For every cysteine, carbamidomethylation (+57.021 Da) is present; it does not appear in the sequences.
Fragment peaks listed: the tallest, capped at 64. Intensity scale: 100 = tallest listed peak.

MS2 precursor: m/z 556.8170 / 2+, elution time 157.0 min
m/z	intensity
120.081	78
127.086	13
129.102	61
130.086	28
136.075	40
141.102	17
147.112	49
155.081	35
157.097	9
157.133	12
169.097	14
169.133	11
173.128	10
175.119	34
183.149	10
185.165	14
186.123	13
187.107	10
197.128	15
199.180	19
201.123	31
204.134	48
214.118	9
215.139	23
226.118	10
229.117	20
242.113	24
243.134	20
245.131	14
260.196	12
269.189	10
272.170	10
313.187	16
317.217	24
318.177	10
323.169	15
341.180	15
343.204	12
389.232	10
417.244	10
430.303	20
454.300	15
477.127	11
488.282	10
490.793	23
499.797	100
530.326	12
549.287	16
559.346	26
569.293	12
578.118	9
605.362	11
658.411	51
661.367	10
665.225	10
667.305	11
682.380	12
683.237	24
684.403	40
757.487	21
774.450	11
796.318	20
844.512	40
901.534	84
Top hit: (+43.01)-APGSVVELLGK
Match confidence: secure
Mods: carbamylation on the N-terminus | Mass error: -3.8 ppm | Share of listed intensity explained: 45% | Backbone bonds with an ion: 10 of 10 | From protein: Phenylalanine--tRNA ligase, mitochondrial (FARS2, O95363) | Location: 46-56 | Protein's organism: Homo sapiens | Order not fixed by the main ion series: none
Peak assignments: 499.797 = y10(2+), 901.534 = y9, 129.102 = y1-H2O, 658.411 = y6, 147.112 = y1, 204.134 = y2, 844.512 = y8, 130.086 = y1-NH3, 559.346 = y5, 242.113 = PGS internal, 317.217 = y3, 490.793 = y10-H2O(2+), 757.487 = y7, 430.303 = y4, 341.180 = PGSV internal, 186.123 = y2-H2O, 569.293 = PGSVVE internal, 187.107 = y2-NH3

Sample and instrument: In terms of species, the sample is from Homo sapiens. The digestion used trypsin. Fragmentation mode: HCD.